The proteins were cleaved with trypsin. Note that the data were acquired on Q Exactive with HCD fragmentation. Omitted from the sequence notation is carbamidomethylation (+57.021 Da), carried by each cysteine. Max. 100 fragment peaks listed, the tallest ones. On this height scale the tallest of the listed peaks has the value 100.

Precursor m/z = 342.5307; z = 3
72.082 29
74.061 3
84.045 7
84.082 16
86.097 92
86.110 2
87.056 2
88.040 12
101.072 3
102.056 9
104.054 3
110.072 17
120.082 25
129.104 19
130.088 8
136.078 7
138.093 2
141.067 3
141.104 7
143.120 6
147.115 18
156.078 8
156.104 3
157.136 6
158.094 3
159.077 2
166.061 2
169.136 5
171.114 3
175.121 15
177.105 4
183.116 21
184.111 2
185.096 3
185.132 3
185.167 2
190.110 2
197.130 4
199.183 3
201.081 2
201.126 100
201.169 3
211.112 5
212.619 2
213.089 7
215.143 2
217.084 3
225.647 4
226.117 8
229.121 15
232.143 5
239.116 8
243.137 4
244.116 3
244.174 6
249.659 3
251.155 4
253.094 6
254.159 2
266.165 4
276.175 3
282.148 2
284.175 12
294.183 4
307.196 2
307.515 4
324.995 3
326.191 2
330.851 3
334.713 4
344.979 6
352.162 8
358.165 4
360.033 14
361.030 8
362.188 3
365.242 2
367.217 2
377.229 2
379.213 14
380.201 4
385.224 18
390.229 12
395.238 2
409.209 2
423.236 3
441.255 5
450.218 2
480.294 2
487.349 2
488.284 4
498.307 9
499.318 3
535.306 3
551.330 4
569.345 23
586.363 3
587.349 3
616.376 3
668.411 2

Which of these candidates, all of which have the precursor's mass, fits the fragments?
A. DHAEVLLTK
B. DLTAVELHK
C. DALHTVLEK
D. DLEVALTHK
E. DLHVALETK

D - DLEVALTHK.

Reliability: 99%
Ions assigned: 147.115 (y1 +K); 74.061 (y1++); 284.175 (y2 +H); 385.224 (y3 +T); 498.307 (y4 +L); 249.659 (y4++); 569.345 (y5 +A); 668.411 (y6 +V); 334.713 (y6++); 229.121 (b2 +DL); 358.165 (b3 +E); 129.104 (y1-H2O); 130.088 (y1-NH3); 266.165 (y2-H2O); 367.217 (y3-H2O); 184.111 (y3-H2O++); 480.294 (y4-H2O); 551.330 (y5-H2O); 276.175 (y5-H2O++); 390.229 (y7-H2O++); 211.112 (b2-H2O); 88.040 (a1); 201.126 (a2); 143.120 (VA-CO internal); 157.136 (AL-CO internal); 171.114 (VA internal); 185.132 (AL internal); 197.130 (LT-H2O internal); 215.143 (LT internal); 239.116 (TH internal); 243.137 (LE internal); 72.082 (Imm-V); 84.045 (Imm-E-H2O); 84.082 (Imm-K-NH3); 86.097 (Imm-L/I); 102.056 (Imm-E); 110.072 (Imm-H)